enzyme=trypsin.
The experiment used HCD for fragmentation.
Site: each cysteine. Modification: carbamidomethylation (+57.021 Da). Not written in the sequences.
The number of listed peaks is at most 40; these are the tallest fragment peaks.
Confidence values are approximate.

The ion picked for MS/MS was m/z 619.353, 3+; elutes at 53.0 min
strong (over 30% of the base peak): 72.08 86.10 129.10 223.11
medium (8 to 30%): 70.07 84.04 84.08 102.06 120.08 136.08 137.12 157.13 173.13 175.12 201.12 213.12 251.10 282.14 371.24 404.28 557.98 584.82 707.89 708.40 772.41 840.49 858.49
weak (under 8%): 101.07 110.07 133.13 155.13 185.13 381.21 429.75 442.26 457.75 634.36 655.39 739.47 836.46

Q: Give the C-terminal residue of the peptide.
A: Arginine (R).

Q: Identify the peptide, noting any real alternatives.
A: ALKEFVAKEGQGNLPVR [secure]

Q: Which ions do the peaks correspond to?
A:
* 70.07 = imm P
* 72.08 = imm V
* 84.04 = imm E-H2O
* 84.08 = imm K-NH3
* 86.10 = imm L/I
* 101.07 = imm Q
* 102.06 = imm E
* 120.08 = imm F
* 157.13 = a(2)
* 175.12 = y(1)
* 185.13 = b(2)
* 213.12 = b(4)-NH3(2+)
* 371.24 = y(3)
* 442.26 = b(4)
* 557.98 = y(15)(3+)
* 584.82 = y(11)(2+)
* 634.36 = y(12)(2+)
* 655.39 = y(6)
* 707.89 = y(13)(2+)
* 708.40 = y(13)(2+) M+1
* 772.41 = y(14)(2+)
* 836.46 = y(15)(2+)